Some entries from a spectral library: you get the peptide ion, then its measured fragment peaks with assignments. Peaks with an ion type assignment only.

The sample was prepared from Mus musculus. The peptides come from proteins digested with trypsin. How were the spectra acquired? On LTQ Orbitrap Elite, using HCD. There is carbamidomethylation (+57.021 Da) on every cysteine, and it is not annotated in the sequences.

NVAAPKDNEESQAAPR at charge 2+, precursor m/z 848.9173
(175.118 : 27) = y1
(186.123 : 52) = a2
(214.118 : 76) = b2
(240.134 : 52) = int AAP
(272.171 : 16) = y2
(285.156 : 76) = b3
(356.194 : 18) = b4
(629.333 : 14) = y6
(671.323 : 97) = y12 2+
(706.839 : 24) = y13 2+
(742.357 : 17) = y14 2+
(791.882 : 100) = y15 2+
(1001.456 : 23) = y9
(1116.485 : 28) = y10
(1341.635 : 94) = y12
(1412.675 : 18) = y13
Confidence: very high, 99%

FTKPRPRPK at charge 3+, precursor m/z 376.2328
(120.081 : 57) = F immonium
(129.102 : 17) = y1-H2O
(147.113 : 2) = y1
(221.129 : 8) = a2
(244.166 : 2) = y2
(249.124 : 2) = b2
(327.211 : 3) = y5 2+
(367.227 : 5) = y6-NH3 2+
(439.788 : 36) = y7 2+
(481.305 : 6) = y8-H2O 2+
(481.801 : 9) = y8-NH3 2+
(490.312 : 100) = y8 2+
(497.318 : 4) = y4
(733.447 : 4) = y6-NH3
Confidence: very high, 99%

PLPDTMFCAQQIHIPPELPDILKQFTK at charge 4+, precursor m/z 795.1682
(120.081 : 11) = F immonium
(129.102 : 11) = y1-H2O
(147.113 : 7) = y1
(183.149 : 89) = a2
(185.092 : 10) = int PD-CO
(211.144 : 39) = b2
(213.087 : 27) = int PD
(223.155 : 6) = int IH-CO
(251.151 : 7) = int IH
(296.124 : 6) = int PDT-H2O
(314.136 : 22) = int PDT
(324.156 : 9) = int PPE
(326.171 : 5) = int LPD
(437.239 : 13) = int IPPE
(439.277 : 9) = y7 2+
(445.176 : 8) = int PDTM
(523.288 : 8) = y4
(545.319 : 43) = y9 2+
(592.244 : 6) = int PDTMF
(601.860 : 8) = y10 2+
(649.319 : 7) = int PPELPD
(651.385 : 8) = y5
(714.909 : 6) = y12 2+
(742.633 : 20) = y25 4+
(742.884 : 48) = y25 4+ 13C
(743.135 : 33) = y25 4+ 13C2
(763.435 : 100) = y13 2+
(770.359 : 5) = b13 2+
(819.982 : 6) = y14 2+
(841.784 : 10) = y21 3+
(919.144 : 6) = y23 3+
(989.843 : 19) = y25 3+
(992.568 : 8) = y8
(1089.627 : 28) = y9
(1188.629 : 7) = y20 2+
(1262.167 : 11) = y21 2+
(1428.798 : 8) = y12
(1525.857 : 37) = y13
Confidence: very high, 99%